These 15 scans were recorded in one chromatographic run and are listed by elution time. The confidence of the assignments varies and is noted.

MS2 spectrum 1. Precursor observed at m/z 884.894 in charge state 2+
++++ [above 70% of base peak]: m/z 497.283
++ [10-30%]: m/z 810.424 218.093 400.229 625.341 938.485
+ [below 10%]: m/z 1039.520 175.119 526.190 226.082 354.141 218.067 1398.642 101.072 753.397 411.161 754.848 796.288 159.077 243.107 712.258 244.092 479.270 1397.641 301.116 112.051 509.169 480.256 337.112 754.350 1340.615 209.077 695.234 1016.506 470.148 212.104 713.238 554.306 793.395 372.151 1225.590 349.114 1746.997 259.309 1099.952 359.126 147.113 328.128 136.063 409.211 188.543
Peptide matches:
1. ENQGDE(cam)TQGQQPPQR (confidence 75%)
Marked peaks:
497.28 → y4
810.42 → y7
400.23 → y3
625.34 → y5
938.49 → y8
1039.52 → y9
175.12 → y1
526.19 → b5-H2O
226.08 → b2-H2O
354.14 → b3-H2O
1398.64 → y12 isotope
101.07 → imm. Q
753.40 → y6
411.16 → b4-H2O
754.85 → y13-NH3^2+
243.11 → int. NQ
712.26 → b6-H2O
244.09 → b2
479.27 → y4-H2O
1397.64 → y12
301.12 → int. QGD
480.26 → y4-NH3
754.35 → y13-H2O^2+
1340.62 → y11
713.24 → b6-NH3
793.40 → y7-NH3
372.15 → b3
1225.59 → y10

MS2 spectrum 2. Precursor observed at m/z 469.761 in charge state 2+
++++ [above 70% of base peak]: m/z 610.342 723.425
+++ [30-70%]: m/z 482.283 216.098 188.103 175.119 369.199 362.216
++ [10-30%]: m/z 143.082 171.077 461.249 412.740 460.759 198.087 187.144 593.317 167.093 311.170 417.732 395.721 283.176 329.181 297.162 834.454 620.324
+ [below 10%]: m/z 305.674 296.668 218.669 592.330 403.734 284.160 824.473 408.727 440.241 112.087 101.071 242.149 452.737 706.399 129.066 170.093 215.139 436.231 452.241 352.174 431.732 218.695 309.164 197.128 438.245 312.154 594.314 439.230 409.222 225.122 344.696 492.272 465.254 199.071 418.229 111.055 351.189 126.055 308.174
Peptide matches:
1. NTLQLH(cam)R (confidence 90%)
Marked peaks:
610.34 → y4
723.43 → y5
482.28 → y3
216.10 → b2
188.10 → a2
175.12 → y1
369.20 → y2
362.22 → y5^2+
461.25 → prec-NH3^2+
412.74 → y6^2+
460.76 → prec-H2O^2+
198.09 → b2-H2O
187.14 → int. TL-CO
593.32 → y4-NH3
311.17 → b3-H2O
329.18 → b3
297.16 → y4-NH3^2+
305.67 → y4^2+
592.33 → y4-H2O
403.73 → y6-H2O^2+
824.47 → y6
112.09 → imm. R-NH3
101.07 → imm. Q
242.15 → int. LQ
706.40 → y5-NH3
215.14 → int. TL
436.23 → int. QLH(cam)
352.17 → y2-NH3
197.13 → int. TL-H2O
312.15 → b3-NH3
439.23 → b4-H2O
465.25 → y3-NH3
199.07 → b2-NH3
351.19 → y2-H2O
308.17 → int. LH(cam)

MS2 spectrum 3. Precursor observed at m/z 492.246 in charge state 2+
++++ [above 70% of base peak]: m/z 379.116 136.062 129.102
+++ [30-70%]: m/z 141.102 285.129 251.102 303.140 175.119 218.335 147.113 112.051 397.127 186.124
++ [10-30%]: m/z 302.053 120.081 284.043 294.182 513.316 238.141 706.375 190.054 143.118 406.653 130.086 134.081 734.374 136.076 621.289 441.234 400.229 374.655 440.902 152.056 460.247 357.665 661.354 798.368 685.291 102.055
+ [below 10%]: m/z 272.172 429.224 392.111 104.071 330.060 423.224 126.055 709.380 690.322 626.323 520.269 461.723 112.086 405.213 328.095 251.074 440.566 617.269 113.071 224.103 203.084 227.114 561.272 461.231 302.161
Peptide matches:
1. (cam)-KIM(ox)DEFK (confidence 35%)
2. K(cam)IM(ox)DEFK (confidence 5%)
Positional isomers that this scan does not fully resolve.
Marked peaks (best match):
129.10 → y1-H2O
147.11 → y1
186.12 → b1
120.08 → imm. F
294.18 → y2
130.09 → y1-NH3
734.37 → y6-CH4SO
621.29 → y5-CH4SO
460.25 → prec-CH4SO^2+
798.37 → y6
685.29 → y5
102.06 → imm. E
429.22 → b3-NH3
423.22 → y3
690.32 → b5
405.21 → y3-H2O
561.27 → b4

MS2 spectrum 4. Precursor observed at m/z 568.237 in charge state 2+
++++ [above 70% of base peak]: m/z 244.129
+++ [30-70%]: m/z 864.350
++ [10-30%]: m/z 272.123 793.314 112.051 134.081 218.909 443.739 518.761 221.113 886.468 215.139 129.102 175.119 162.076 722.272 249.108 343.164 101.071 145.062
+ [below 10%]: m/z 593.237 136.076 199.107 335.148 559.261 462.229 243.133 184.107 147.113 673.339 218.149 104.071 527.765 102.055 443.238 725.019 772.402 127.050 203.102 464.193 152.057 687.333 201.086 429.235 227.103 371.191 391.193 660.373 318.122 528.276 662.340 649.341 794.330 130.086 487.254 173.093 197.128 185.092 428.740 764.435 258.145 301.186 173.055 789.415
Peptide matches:
1. (cam)-DVAAEEEC(cam)R (confidence 55%)
2. D(cam)VAAEEEC(cam)R (confidence 30%)
Positional isomers that this scan does not fully resolve.
Marked peaks (best match):
244.13 → a2
864.35 → y7
272.12 → b2
793.31 → y6
175.12 → y1
722.27 → y5
343.16 → b3
145.06 → a1
593.24 → y4
335.15 → y2
102.06 → imm. E
464.19 → y3
201.09 → int. AE
371.19 → int. VAAE
318.12 → y2-NH3
173.09 → int. AE-CO
173.06 → b1

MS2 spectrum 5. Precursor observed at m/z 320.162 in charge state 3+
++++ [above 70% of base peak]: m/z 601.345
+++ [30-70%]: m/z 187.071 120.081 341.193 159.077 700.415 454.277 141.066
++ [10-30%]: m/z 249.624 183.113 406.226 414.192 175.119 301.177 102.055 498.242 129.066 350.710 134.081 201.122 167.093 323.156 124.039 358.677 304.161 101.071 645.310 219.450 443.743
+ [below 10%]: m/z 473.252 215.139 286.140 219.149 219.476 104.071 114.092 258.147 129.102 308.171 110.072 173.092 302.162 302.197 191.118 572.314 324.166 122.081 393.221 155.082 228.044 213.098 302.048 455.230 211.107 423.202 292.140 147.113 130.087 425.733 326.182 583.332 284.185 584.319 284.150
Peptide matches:
1. LEAFH(cam)ER (confidence 75%)
Marked peaks:
120.08 → imm. F
249.62 → y3^2+
414.19 → y6-H2O^2+
175.12 → y1
102.06 → imm. E
498.24 → y3
323.16 → y4^2+
358.68 → y5^2+
304.16 → y2
645.31 → y4
215.14 → a2
110.07 → imm. H
423.20 → y6^2+

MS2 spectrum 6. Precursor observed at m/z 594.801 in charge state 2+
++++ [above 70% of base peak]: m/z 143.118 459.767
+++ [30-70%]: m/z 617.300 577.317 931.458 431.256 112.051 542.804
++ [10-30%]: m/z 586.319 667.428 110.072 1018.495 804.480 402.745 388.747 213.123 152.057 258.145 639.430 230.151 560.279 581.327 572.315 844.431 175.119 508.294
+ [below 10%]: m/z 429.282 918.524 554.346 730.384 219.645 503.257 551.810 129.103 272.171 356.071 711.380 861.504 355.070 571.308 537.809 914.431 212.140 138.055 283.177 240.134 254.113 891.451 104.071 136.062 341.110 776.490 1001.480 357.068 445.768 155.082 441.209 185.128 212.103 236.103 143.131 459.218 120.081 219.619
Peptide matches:
1. (cam)-LSSNLGGPGSSR (confidence 80%)
Marked peaks:
143.12 → a1
617.30 → y7
931.46 → y10
1018.50 → y11
258.15 → b2
230.15 → a2
560.28 → y6
844.43 → y9
175.12 → y1
730.38 → y8
503.26 → y5
914.43 → y10-NH3
240.13 → b2-H2O
441.21 → b4-H2O
212.10 → int. GGP
459.22 → b4

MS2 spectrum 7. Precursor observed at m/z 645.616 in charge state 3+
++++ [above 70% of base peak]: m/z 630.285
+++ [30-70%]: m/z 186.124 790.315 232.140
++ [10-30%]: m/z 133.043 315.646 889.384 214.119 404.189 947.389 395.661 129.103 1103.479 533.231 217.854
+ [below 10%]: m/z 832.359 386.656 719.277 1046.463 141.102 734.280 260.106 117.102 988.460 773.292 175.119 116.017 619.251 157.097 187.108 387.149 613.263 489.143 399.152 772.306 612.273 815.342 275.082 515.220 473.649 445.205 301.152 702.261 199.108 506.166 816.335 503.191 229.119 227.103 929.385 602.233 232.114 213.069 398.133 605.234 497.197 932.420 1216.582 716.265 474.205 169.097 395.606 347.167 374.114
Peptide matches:
1. (cam)-GVSGSC(cam)NIDVVC(cam)PEGDGR (confidence 65%)
Marked peaks:
630.29 → y6
186.12 → a2
790.32 → y7
232.14 → y2
133.04 → imm. C(cam)
315.65 → y6^2+
889.38 → y8
214.12 → b2
404.19 → y4
947.39 → b9
395.66 → y7^2+
1103.48 → y10
533.23 → y5
832.36 → b8
386.66 → y7-H2O^2+
719.28 → b7
1046.46 → b10
260.11 → int. VC(cam)
988.46 → y9
773.29 → y7-NH3
175.12 → y1
187.11 → int. VS
387.15 → y7-NH3^2+
613.26 → y6-NH3
399.15 → int. PEGD
772.31 → y7-H2O
612.27 → y6-H2O
815.34 → b8-NH3
275.08 → int. C(cam)N
515.22 → y5-H2O
445.21 → b5
301.15 → b3
199.11 → int. PE-CO
503.19 → int. C(cam)NID
229.12 → int. ID
227.10 → int. PE
929.39 → b9-H2O
232.11 → int. VC(cam)-CO
605.23 → b6
474.21 → int. DVVC(cam)
169.10 → int. VS-H2O
347.17 → y3

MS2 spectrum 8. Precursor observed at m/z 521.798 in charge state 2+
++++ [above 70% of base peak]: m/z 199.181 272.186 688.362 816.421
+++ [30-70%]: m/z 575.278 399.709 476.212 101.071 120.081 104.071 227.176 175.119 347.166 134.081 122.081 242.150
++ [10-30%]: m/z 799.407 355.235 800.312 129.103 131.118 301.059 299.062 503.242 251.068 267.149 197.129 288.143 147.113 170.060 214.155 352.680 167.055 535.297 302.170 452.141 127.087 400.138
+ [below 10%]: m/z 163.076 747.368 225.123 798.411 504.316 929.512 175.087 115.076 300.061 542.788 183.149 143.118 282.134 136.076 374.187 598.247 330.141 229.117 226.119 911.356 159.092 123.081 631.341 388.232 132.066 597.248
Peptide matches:
1. LLQLVED(cam)R (confidence 75%)
Marked peaks:
199.18 → a2
688.36 → y5
816.42 → y6
575.28 → y4
399.71 → y6-H2O^2+
476.21 → y3
101.07 → imm. Q
227.18 → b2
175.12 → y1
347.17 → y2
242.15 → int. LQ
355.24 → b3
288.14 → y4^2+
214.16 → int. LQ-CO
798.41 → y6-H2O
929.51 → y7
330.14 → y2-NH3
229.12 → int. VE

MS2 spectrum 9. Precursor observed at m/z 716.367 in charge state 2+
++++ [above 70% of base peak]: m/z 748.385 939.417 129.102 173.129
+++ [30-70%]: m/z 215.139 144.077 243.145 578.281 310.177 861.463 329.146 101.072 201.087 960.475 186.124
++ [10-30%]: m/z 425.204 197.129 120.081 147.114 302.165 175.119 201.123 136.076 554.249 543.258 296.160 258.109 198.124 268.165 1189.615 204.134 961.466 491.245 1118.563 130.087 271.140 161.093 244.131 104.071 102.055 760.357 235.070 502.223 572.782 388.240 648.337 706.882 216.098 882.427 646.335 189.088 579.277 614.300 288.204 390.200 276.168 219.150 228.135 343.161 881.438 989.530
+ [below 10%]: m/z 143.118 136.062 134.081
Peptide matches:
1. ELAEQLGLSTGE(cam)K (confidence 75%)
Marked peaks:
748.39 → y7
129.10 → y1-H2O
215.14 → a2
578.28 → y5
861.46 → y8
329.15 → int. AEQ
101.07 → imm. Q
425.20 → b4-H2O
147.11 → y1
554.25 → b5-NH3
296.16 → b3-H2O
1189.62 → y11
491.25 → y4
1118.56 → y10
130.09 → y1-NH3
102.06 → a1
390.20 → y3
989.53 → y9

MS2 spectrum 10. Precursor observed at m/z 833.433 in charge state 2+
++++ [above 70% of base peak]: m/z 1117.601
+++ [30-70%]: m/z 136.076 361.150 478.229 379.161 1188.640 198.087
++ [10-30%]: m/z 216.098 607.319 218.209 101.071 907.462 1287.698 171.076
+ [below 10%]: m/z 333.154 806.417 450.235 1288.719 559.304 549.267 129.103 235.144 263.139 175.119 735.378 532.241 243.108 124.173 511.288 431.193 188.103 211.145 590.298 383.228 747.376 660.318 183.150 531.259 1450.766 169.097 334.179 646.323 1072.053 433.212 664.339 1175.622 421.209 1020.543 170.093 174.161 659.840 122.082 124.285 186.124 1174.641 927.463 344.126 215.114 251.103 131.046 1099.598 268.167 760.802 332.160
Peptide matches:
1. (cam)-ASYVAPLTAQPATYR (confidence 65%)
Marked peaks:
1117.60 → y10
136.08 → imm. Y
361.15 → b3-H2O
478.23 → b4
379.16 → b3
1188.64 → y11
198.09 → b2-H2O
216.10 → b2
607.32 → y5
101.07 → a1
907.46 → y8
1287.70 → y12
806.42 → y7
450.24 → a4
559.30 → y10^2+
549.27 → b5
235.14 → int. YV-CO
263.14 → int. YV
175.12 → y1
735.38 → y6
511.29 → int. PLTAQ
188.10 → a2
211.15 → int. PL
590.30 → y5-NH3
383.23 → int. APLT
183.15 → int. PL-CO
531.26 → b5-H2O
1450.77 → y13
169.10 → int. AP
334.18 → int. YVA
646.32 → b6
421.21 → int. SYVA
1020.54 → y9
251.10 → int. SY
1099.60 → y10-H2O
268.17 → int. VAP

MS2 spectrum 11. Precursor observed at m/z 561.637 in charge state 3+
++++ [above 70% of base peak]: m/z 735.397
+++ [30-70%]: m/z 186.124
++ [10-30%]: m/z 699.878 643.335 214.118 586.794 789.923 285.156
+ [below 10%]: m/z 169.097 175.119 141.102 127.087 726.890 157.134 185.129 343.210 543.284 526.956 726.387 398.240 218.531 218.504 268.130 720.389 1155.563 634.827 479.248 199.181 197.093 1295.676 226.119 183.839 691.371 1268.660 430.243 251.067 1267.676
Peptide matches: no confident match

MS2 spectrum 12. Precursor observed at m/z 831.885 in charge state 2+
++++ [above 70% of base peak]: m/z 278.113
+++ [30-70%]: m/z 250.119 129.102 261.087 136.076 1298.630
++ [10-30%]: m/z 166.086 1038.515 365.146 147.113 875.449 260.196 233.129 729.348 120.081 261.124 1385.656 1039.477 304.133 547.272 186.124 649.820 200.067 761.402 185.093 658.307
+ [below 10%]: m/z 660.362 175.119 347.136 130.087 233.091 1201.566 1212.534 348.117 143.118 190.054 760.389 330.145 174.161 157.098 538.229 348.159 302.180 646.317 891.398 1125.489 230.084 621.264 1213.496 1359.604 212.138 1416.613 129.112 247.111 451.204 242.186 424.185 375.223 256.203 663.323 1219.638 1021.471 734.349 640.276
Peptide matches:
1. NYSPYYNTID(cam)DLK (confidence 70%)
Marked peaks:
278.11 → b2
250.12 → a2
129.10 → y1-H2O
261.09 → b2-NH3
136.08 → imm. Y
1298.63 → y10
1038.52 → y8
365.15 → b3
147.11 → y1
875.45 → y7
260.20 → y2
233.13 → int. PY-CO
261.12 → int. PY
1385.66 → y11
547.27 → y4
649.82 → y10^2+
761.40 → y6
185.09 → int. SP
660.36 → y5
347.14 → b3-H2O
130.09 → y1-NH3
1201.57 → y9
348.12 → b3-NH3
157.10 → int. SP-CO
538.23 → int. PYYN
242.19 → y2-H2O
424.19 → int. PYY
375.22 → y3
1021.47 → y8-NH3

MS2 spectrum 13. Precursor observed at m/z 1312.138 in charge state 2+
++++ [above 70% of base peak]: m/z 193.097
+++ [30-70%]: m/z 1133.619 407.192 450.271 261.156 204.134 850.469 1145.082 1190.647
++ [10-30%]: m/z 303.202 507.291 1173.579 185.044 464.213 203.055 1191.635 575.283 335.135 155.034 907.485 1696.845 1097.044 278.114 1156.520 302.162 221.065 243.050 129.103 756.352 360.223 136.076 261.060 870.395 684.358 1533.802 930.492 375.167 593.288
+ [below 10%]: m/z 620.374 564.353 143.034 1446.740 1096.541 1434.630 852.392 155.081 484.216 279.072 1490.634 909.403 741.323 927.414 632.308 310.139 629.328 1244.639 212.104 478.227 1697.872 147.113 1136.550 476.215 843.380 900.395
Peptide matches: no reliable match

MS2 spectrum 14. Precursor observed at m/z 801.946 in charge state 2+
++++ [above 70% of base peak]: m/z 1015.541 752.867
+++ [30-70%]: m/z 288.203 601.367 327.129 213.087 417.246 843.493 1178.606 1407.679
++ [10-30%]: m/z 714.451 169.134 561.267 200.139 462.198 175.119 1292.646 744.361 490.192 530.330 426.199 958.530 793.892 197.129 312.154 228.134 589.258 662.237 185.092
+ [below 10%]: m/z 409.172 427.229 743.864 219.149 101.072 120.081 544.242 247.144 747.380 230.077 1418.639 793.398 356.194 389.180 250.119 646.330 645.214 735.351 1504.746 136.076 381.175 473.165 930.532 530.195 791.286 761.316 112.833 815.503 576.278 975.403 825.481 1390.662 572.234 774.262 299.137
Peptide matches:
1. (cam)-AVQAFVDGSAIQVLK (confidence 35%)
Marked peaks:
200.14 → a2
228.13 → b2
427.23 → b4
101.07 → a1
120.08 → imm. F
356.19 → b3
930.53 → y9
815.50 → y8

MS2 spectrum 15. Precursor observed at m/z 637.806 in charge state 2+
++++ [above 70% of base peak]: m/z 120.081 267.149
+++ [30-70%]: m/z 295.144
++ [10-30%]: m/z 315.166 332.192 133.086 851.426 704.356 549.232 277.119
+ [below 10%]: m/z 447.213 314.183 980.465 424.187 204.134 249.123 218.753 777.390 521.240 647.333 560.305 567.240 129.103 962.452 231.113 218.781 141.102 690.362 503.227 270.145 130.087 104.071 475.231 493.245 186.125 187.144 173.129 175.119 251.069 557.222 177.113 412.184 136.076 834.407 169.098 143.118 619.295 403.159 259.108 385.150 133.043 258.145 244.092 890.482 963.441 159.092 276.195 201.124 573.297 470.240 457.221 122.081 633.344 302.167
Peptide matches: no reliable match

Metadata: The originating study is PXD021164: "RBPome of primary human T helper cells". The sample under study is from Homo sapiens. The study maps RNA-binding proteins (the RBPome) of primary T helper cells by UV crosslinking followed by oligo-dT RNA interactome capture and orthogonal organic phase separation. This human RNA interactome capture subset compares UV-crosslinked with non-crosslinked CD4+ T cell blasts cultured under TH0 conditions from separate donors, plus one induced regulatory T cell sample. Conditions of this sample: material: CD4+ T helper cells (TH0 culture); treatment: UV crosslinking; extract: oligo-dT RNA interactome capture eluate, RNase treated. Proteins were proteolysed with trypsin. Measured on Q Exactive HF (HCD).